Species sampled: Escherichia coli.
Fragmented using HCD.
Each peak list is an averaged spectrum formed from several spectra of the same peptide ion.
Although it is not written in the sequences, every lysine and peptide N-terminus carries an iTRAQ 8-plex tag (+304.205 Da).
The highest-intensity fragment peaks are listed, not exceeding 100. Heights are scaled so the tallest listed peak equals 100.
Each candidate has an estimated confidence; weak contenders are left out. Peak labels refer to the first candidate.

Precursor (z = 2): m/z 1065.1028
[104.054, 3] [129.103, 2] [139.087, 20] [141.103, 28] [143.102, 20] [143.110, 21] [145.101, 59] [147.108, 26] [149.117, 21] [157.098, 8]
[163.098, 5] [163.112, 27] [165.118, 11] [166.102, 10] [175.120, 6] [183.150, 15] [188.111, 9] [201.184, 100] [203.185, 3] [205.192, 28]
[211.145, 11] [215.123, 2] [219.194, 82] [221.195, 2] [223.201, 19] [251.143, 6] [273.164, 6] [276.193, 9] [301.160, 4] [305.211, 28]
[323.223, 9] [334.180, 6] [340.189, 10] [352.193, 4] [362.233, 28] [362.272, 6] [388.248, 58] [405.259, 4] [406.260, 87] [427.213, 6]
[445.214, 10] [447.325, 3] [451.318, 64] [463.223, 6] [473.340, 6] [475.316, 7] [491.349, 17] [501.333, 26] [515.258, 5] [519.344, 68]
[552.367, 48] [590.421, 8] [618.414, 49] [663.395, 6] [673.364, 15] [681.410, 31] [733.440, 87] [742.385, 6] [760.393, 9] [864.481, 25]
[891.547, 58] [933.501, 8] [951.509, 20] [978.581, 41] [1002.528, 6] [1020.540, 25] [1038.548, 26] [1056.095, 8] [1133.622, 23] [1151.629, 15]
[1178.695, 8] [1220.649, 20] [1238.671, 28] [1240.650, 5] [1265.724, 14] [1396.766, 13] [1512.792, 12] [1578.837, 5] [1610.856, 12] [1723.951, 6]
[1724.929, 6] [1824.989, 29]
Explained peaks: 104.054 [imm(M)], 183.150 [int PI-CO], 211.145 [int PI], 305.211 [tag ion], 340.189 [int PIE], 406.260 [b1], 427.213 [int SPIE], 451.318 [y1], 491.349 [a2], 501.333 [b2-H2O], 519.344 [b2], 552.367 [y2], 590.421 [a3], 618.414 [b3], 663.395 [y3-H2O], 681.410 [y3], 733.440 [b4], 864.481 [b5], 891.547 [y5], 933.501 [b6-H2O], 951.509 [b6], 978.581 [y6], 1020.540 [b7-H2O], 1038.548 [b7], 1056.095 [p-H2O 2+], 1133.622 [b8-H2O], 1151.629 [b8], 1178.695 [y8], 1220.649 [b9-H2O], 1238.671 [b9], 1265.724 [y9], 1396.766 [y10], 1610.856 [y12], 1723.951 [y13], 1724.929 [y13 isotope]
Peptide call: TIVDMSSISPIETK (confidence 0.99)
Mods: only the fixed ones
Molecular formula: C79[13C]14H161N21[15N]2O30S
Monoisotopic mass: 2128.1911 Da
Bond coverage: 12 of 13
Source protein: 2-hydroxy-3-oxopropionate reductase (glxR, P77161)
Residues the ladder does not order: P10-I11